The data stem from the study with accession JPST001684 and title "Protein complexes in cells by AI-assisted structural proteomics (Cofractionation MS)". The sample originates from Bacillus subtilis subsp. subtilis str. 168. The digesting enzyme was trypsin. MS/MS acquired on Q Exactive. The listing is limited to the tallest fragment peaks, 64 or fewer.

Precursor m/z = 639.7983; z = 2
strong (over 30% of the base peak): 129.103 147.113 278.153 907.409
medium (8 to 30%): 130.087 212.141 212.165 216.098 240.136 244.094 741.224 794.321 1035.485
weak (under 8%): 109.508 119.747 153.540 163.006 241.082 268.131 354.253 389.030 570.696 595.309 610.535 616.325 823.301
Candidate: NEKLEEEEMK [99%]
Matched intensity: 70%
Backbone bonds with an ion: 5 of 9
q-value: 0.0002
Protein: Phenylalanine--tRNA ligase alpha subunit (pheS, P17921)
Location: 76-85
Species: Bacillus subtilis
Ions assigned: 129.103 is y1-H2O | 130.087 is y1-NH3 | 147.113 is y1 | 216.098 is a2 | 244.094 is b2 | 278.153 is y2 | 794.321 is y6 | 907.409 is y7 | 1035.485 is y8